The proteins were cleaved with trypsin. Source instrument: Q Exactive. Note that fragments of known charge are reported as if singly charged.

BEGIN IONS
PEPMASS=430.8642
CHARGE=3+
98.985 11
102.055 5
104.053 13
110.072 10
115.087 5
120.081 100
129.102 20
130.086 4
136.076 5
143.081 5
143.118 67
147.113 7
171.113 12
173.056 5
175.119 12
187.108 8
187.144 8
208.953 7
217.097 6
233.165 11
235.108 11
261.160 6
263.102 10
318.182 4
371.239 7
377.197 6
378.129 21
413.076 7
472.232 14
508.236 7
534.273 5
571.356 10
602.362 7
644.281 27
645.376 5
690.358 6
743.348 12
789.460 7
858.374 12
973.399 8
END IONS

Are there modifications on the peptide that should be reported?
Nope.

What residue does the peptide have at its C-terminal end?
That is lysine (K).

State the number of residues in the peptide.
It has 12 residues.

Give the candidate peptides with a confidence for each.
#1 GLFDDVGDMGHK	very strong

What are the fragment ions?
* 147.113 = y1
* 472.232 = y4
* 644.281 = y6
* 743.348 = y7
* 858.374 = y8
* 973.399 = y9
* 171.113 = b2
* 318.182 = b3
* 129.102 = y1-H2O
* 130.086 = y1-NH3
* 143.118 = a2
* 173.056 = internal GD
* 233.165 = internal LF-CO
* 235.108 = internal FD-CO
* 261.160 = internal LF
* 263.102 = internal FD
* 378.129 = internal FDD
* 104.053 = imm. M
* 110.072 = imm. H
* 120.081 = imm. F

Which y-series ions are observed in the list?
y1, y4, y6, y7, y8 and y9.

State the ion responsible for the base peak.
m/z 120.081 corresponds to imm. F, i.e. the immonium ion of phenylalanine.

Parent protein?
Uncharacterized protein (NEMVEDRAFT_v1g242245, A7S1R9), residues 211 to 222.

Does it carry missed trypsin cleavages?
Count: 0.